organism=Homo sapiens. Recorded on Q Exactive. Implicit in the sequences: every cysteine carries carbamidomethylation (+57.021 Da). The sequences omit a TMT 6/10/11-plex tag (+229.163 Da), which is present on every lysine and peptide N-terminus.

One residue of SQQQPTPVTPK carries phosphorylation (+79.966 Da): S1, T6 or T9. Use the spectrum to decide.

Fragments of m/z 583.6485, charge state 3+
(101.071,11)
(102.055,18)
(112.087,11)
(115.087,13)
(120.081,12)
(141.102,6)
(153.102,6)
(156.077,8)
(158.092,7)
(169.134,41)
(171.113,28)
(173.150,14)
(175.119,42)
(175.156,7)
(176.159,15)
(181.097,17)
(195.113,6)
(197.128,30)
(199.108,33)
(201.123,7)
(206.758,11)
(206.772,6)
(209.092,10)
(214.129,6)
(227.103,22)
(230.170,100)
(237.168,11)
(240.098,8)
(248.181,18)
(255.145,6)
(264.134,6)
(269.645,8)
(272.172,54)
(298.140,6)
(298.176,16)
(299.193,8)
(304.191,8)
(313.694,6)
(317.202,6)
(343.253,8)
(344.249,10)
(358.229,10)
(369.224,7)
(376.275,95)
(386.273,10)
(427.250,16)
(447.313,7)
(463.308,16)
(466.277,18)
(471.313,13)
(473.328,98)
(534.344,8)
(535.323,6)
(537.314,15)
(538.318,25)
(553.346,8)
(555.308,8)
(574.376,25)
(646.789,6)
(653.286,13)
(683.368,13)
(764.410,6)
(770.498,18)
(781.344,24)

The assignment to S1 agrees with b3 at 653.286 and b4 at 781.344, while the assignment to T6 does not. S1 accounts for y3 at 574.376, y5 at 770.498 and b4 at 781.344, which T9 cannot do. It sits on S1: S(+79.97)QQQPTPVTPK.

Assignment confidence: 0.99
Labelled peaks: 376.28 [y1]; 473.33 [y2]; 237.17 [y2^2+]; 574.38 [y3]; 770.50 [y5]; 653.29 [b3]; 781.34 [b4]; 427.25 [b2-H3PO4]; 555.31 [b3-H3PO4]; 683.37 [b4-H3PO4]; 298.18 [internal TPV]; 101.07 [imm. Q]; 230.17 [tag ion]